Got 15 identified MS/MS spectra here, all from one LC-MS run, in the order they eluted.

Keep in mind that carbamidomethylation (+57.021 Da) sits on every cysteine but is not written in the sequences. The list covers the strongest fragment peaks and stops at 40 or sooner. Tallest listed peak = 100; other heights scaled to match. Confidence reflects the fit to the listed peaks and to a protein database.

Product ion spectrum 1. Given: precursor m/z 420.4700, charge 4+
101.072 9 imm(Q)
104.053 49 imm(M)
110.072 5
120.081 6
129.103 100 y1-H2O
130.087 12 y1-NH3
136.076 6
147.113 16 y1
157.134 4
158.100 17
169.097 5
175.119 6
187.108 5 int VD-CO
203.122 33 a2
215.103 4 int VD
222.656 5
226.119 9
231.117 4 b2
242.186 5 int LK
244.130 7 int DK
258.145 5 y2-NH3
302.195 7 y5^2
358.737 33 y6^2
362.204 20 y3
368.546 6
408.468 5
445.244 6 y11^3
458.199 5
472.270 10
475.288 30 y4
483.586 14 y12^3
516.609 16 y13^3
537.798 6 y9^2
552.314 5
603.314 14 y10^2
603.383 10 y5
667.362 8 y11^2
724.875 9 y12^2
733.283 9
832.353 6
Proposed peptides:
- MVDKMDQDLKISQK (near certain, 99%)

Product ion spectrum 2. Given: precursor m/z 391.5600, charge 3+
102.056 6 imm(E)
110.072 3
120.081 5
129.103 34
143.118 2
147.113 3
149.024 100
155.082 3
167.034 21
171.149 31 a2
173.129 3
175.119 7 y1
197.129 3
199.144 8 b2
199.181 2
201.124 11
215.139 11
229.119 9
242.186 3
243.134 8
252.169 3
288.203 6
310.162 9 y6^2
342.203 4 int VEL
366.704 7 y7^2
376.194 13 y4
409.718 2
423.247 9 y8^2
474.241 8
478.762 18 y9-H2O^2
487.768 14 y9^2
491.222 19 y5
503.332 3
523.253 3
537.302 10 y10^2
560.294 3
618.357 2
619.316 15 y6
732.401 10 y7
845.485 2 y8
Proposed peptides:
- VVELLKDGSGR (near certain, 99%)

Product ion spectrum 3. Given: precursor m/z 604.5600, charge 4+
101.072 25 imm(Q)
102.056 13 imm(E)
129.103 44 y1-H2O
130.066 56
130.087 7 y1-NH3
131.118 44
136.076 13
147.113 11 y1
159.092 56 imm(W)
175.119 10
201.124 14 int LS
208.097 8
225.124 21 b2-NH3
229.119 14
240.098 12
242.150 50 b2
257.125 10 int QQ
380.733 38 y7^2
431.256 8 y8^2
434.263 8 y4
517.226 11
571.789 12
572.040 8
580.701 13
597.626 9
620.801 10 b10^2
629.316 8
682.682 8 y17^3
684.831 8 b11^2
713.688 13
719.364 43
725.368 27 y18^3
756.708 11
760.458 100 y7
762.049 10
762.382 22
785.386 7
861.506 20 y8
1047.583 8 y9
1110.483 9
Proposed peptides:
- LQQQEQREEAQWTPTKLSSK (very likely, 90%)

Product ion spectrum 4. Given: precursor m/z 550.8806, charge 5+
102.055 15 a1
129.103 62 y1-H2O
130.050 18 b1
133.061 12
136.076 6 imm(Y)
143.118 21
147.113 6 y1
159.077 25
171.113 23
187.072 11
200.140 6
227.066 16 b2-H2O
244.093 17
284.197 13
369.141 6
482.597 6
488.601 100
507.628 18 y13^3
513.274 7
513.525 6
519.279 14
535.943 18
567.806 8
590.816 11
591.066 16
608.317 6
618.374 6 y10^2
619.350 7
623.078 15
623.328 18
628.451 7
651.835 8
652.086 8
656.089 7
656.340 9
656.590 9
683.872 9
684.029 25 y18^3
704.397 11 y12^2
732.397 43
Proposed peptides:
- [+42.0106]-SDQEAKPSTEDLGDKKEGEYIKLK (very likely, 90%)

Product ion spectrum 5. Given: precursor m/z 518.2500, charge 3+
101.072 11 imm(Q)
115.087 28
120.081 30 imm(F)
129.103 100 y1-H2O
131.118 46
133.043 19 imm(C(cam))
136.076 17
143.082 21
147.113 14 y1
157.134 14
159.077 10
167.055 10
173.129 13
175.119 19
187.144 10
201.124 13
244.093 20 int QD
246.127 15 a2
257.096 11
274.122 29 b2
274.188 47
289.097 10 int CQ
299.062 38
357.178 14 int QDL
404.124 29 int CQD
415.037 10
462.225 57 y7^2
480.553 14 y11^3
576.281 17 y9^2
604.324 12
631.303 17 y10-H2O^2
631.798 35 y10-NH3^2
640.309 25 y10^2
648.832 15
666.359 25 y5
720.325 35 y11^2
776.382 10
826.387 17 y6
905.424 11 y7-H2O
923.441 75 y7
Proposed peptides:
- LCQDLPCFSREK (very likely, 90%)

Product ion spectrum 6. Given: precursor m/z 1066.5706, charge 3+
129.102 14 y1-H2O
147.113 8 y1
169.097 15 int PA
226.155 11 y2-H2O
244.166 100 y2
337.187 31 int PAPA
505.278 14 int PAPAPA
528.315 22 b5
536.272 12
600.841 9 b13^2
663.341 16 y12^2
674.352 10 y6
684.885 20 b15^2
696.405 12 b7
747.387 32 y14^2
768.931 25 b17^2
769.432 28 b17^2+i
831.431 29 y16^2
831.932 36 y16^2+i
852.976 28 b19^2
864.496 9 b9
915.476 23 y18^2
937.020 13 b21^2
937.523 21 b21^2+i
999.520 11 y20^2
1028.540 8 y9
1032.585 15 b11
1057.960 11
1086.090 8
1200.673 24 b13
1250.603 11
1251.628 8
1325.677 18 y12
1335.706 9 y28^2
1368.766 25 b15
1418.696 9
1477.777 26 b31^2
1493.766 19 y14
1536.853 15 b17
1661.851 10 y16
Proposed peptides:
- KEAAKPAPAPAPAPAPAPAPAPEAPKEPAFDPK (very likely, 90%)

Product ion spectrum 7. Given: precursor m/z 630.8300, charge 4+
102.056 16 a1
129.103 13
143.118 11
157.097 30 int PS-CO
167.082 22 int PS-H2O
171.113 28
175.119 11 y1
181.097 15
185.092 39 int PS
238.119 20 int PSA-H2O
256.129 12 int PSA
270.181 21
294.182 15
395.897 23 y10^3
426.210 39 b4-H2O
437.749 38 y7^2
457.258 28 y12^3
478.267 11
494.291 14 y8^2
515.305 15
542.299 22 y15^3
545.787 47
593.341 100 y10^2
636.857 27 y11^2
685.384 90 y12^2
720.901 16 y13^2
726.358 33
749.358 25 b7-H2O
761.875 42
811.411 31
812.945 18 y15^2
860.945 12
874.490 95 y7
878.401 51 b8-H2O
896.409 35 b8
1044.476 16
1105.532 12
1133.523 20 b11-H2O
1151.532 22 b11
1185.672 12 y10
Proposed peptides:
- EASRPPEEPSAPSPTLPAQFKQR (very likely, 90%)

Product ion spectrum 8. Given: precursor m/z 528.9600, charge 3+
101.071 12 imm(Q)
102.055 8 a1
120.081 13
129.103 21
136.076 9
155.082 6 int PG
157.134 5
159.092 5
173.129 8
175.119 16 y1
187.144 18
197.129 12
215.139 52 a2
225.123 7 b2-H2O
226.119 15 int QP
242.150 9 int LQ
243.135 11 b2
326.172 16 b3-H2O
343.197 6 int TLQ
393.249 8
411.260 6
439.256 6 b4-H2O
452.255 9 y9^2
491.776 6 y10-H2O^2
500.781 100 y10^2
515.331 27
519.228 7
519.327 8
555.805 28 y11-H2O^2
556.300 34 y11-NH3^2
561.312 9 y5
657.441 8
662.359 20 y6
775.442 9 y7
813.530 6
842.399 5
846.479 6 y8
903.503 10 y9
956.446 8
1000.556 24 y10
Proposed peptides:
- ELTLQPGALTNSGKR (near certain, 99%)

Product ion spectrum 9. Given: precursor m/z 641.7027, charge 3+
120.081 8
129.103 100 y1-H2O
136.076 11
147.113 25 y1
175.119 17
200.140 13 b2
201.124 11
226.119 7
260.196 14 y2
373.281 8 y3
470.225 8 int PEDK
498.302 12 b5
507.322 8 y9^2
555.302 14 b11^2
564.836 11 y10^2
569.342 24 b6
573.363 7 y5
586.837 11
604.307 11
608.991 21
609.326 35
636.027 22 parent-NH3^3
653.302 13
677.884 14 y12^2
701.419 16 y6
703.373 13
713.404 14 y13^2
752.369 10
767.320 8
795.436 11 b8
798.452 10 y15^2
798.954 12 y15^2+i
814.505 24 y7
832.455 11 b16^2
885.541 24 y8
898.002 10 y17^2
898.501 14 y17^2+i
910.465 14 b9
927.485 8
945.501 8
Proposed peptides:
- KAQGIAPEDKAIQAELLK (near certain, 99%)

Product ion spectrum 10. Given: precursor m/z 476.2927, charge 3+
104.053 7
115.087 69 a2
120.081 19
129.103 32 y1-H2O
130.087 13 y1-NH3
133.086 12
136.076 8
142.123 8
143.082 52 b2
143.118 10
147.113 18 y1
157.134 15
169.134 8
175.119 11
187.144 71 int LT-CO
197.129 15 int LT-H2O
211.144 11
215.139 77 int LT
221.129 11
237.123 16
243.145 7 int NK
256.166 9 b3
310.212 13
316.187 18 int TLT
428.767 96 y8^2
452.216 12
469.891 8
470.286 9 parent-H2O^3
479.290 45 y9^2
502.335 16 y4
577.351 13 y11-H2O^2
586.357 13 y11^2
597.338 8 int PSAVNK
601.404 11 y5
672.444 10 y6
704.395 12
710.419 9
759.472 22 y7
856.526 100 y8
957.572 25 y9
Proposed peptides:
- AALTLTPSAVNKIK (near certain, 99%)

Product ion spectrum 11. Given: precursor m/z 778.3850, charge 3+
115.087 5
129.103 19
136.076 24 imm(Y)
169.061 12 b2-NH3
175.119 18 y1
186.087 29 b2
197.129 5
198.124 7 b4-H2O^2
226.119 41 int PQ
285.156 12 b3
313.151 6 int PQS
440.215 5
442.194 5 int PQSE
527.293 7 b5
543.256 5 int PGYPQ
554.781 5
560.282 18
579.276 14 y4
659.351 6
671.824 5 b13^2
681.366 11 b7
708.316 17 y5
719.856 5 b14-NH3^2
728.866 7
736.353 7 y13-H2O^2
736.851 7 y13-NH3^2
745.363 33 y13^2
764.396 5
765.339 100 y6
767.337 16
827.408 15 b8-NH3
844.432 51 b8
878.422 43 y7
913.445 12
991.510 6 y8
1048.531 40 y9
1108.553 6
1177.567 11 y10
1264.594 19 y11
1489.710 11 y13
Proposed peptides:
- GQVKNPGYPQSEGLLGECMIR (near certain, 99%)

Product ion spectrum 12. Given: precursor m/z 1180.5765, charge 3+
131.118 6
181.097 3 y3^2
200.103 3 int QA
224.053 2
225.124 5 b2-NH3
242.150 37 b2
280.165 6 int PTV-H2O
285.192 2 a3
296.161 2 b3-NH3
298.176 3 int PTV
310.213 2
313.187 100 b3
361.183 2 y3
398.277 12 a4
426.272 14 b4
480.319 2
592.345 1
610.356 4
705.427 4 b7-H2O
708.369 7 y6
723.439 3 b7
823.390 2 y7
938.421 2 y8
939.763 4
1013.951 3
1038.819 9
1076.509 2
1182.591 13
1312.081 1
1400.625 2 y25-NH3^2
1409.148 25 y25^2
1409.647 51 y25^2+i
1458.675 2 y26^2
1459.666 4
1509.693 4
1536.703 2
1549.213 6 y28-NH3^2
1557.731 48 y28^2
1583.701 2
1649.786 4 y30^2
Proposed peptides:
- IQALPTVPVTEEHVGSGLECPVCKDDYALGER (very likely, 90%)

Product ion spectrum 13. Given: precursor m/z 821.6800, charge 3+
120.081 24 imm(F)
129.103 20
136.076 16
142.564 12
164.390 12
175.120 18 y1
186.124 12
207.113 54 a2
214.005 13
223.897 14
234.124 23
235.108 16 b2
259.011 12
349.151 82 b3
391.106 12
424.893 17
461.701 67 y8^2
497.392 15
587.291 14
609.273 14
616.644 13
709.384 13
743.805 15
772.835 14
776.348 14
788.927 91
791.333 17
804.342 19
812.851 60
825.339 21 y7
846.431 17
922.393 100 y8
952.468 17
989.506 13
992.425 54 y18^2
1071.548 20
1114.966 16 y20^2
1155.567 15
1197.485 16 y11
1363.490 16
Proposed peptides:
- SFNMPSLDKMDGSMPSEMESSR (very likely, 90%)

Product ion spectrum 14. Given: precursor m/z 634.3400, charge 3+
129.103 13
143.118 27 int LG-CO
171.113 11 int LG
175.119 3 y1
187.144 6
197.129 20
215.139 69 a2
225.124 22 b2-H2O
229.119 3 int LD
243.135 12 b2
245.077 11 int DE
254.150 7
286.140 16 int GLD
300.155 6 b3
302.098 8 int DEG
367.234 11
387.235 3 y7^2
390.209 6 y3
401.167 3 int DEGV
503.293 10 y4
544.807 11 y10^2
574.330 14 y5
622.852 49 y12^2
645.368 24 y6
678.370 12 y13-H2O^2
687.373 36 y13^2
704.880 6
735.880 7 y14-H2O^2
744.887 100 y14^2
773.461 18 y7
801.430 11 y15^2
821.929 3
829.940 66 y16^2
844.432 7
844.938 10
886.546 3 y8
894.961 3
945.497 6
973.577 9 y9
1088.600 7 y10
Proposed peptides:
- ELGLDEGVDSLKAAIQSR (near certain, 99%)

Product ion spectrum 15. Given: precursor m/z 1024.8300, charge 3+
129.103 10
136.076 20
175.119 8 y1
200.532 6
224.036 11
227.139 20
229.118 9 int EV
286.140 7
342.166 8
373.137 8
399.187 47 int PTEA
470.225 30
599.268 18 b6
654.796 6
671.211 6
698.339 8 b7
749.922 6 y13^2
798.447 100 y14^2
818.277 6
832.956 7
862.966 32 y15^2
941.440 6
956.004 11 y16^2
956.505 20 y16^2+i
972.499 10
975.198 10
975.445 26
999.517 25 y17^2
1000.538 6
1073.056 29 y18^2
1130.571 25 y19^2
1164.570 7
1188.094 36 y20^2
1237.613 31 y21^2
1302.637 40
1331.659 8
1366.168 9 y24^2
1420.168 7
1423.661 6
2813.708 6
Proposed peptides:
- [+43.0058]-ALNGAEVDDFSWEPPTEAETKVLQARR (very likely, 90%)

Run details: The sample analysed here came from Homo sapiens. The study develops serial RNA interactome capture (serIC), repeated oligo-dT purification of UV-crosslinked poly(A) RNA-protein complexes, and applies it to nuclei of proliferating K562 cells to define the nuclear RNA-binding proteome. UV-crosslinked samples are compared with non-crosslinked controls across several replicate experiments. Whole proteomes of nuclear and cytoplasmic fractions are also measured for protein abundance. Sample details: strain: K562; material: cytoplasmic fraction; extract: total protein; method: nanoLC-MS/MS Q Exactive Plus, data-dependent. Peptides were produced with trypsin as the protease. The peptide ions were fragmented by HCD.